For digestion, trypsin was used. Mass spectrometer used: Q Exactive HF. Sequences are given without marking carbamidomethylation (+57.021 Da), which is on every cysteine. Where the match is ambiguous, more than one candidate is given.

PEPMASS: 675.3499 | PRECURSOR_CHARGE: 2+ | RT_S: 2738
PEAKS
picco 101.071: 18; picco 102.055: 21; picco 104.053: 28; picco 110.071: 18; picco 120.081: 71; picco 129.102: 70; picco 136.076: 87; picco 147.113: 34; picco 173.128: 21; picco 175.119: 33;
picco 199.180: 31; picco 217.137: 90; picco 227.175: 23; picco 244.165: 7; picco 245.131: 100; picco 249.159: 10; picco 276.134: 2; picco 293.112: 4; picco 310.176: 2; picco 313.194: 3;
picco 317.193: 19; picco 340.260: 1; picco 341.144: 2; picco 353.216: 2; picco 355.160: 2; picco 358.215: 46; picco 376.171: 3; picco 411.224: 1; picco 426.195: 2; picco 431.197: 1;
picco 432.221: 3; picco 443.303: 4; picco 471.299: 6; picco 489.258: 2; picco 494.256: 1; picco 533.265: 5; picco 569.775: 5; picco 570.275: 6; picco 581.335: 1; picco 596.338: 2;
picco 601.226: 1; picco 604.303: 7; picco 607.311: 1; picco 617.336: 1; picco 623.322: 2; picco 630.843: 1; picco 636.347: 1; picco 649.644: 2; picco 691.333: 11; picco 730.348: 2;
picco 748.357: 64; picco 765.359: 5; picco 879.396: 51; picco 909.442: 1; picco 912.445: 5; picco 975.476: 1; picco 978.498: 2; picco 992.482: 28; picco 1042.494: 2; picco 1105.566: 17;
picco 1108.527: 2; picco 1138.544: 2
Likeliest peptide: MIILMGSATDAAR [very high]
Modifications: none
Mass error: +0.7 ppm
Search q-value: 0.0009
Precursor neutral mass: 1348.685 Da
Peak labels:
* 104.053 = Imm-M
* 175.119 = y1
* 199.180 = internal II-CO
* 217.137 = a2
* 227.175 = internal II
* 245.131 = b2
* 317.193 = y3
* 340.260 = internal IIL
* 358.215 = b3
* 431.197 = y9-H2O^2
* 432.221 = y4
* 443.303 = a4
* 471.299 = b4
* 533.265 = y5
* 604.303 = y6
* 691.333 = y7
* 730.348 = y8-H2O
* 748.357 = y8
* 879.396 = y9
* 992.482 = y10
* 1105.566 = y11